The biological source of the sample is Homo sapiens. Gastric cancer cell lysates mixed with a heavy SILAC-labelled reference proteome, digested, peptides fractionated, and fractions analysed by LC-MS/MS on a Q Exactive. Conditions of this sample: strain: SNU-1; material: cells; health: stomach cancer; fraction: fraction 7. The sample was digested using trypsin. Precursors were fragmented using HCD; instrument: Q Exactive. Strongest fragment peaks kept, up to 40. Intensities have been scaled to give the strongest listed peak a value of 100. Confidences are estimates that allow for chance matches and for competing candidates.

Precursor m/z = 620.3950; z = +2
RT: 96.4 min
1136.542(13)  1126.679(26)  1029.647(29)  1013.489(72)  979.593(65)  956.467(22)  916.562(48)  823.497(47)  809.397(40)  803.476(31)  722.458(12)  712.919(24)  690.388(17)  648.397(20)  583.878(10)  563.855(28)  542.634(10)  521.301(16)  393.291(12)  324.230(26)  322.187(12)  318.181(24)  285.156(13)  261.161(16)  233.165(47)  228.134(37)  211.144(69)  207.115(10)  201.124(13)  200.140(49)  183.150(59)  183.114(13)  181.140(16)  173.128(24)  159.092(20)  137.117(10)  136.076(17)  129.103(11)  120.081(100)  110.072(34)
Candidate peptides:
1) IPLLLTSLSFK(+8.01), very high
Modified residues: a heavy SILAC label on K11 | Error: +2.0 ppm | Source protein: Protein RRP5 homolog (PDCD11, Q14690) | Stretches of unproven order: T6-K11
What each peak is: F immonium = 120.081; y1-H2O = 137.117; a2 = 183.150; b2 = 211.144; b3 = 324.230; y10++ = 563.855; y6 = 690.388; y7 = 803.476; y8 = 916.562; y9 = 1029.647